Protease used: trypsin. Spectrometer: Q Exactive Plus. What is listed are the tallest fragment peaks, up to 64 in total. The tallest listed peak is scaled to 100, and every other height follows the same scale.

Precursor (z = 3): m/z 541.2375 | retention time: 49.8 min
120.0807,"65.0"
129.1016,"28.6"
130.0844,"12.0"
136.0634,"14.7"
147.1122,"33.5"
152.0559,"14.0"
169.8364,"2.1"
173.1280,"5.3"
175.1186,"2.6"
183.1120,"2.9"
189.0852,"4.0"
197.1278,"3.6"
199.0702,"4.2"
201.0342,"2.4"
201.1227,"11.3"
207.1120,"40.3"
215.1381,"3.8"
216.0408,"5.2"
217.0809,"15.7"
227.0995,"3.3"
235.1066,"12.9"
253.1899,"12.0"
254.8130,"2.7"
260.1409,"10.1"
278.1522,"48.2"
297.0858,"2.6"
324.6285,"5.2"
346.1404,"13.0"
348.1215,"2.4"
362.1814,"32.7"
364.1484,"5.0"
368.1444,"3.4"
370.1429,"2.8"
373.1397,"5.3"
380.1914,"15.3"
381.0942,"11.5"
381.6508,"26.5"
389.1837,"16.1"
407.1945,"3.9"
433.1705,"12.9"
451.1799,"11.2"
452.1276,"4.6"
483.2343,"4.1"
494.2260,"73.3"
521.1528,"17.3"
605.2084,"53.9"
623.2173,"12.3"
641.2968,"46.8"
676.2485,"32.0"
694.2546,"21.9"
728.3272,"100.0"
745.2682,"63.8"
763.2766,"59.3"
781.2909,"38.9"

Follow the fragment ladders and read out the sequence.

At charge 3+, a precursor m/z of 541.2375 gives a neutral mass of 1620.691 Da.

In the y series, reading runs from the C-terminus and begins at water plus a proton (19.018):
y1 147.1122: +128.0944 = K
y2 278.1522: +131.0400 = M
y3 407.1945: +129.0423 = E
y4 494.2260: +87.0315 = S
y5 641.2968: +147.0708 = F
y6 728.3272: +87.0304 = S
From the last y ion to the whole peptide (MH+): 893.37 = a gap, left open

We read the b series from the N-terminus, starting from a proton (1.007):
b? 380.1914: +379.1841 = a gap, left open
b? 623.2173: +243.0259 = Y(+79.97)
b? 694.2546: +71.0373 = A
b? 781.2909: +87.0363 = S

From b 781.2909, y 728.3272 and the neutral mass: 113.09 = L/I

Reading, N- to C-terminus: <379.1841>Y[Phospho]ASLSFSEMK (unresolved stretches are given as masses). L = Leu or Ile.

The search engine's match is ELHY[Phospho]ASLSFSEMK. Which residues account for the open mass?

- ELH: calculated 379.186, observed 379.1841
Its calculated mass is 1620.690 Da, and the precursor gives 1620.691.

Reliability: high, 99%
Interpreted peaks:
  120.0807 Imm-F
  129.1016 y1-18
  130.0844 y1-17
  147.1122 y1
  173.1280 internal-SL-28
  183.1120 internal-SL-18
  189.0852 internal-SE-28
  199.0702 internal-SE-18
  201.1227 internal-SL
  207.1120 internal-SF-28
  215.1381 a2
  216.0408 Imm-Y(ph)
  217.0809 internal-SE
  235.1066 internal-SF
  260.1409 y2-18
  278.1522 y2
  346.1404 internal-FSE-18
  348.1215 internal-SEM
  362.1814 b3-18
  364.1484 internal-FSE
  380.1914 b3
  381.0942 internal-HY[Phospho]
  389.1837 y3-18
  407.1945 y3
  451.1799 internal-SFSE
  452.1276 internal-HY[Phospho]A
  494.2260 y4
  605.2084 b4-18
  623.2173 b4
  641.2968 y5
  676.2485 b5-18
  694.2546 b5
  728.3272 y6
  763.2766 b6-18
  781.2909 b6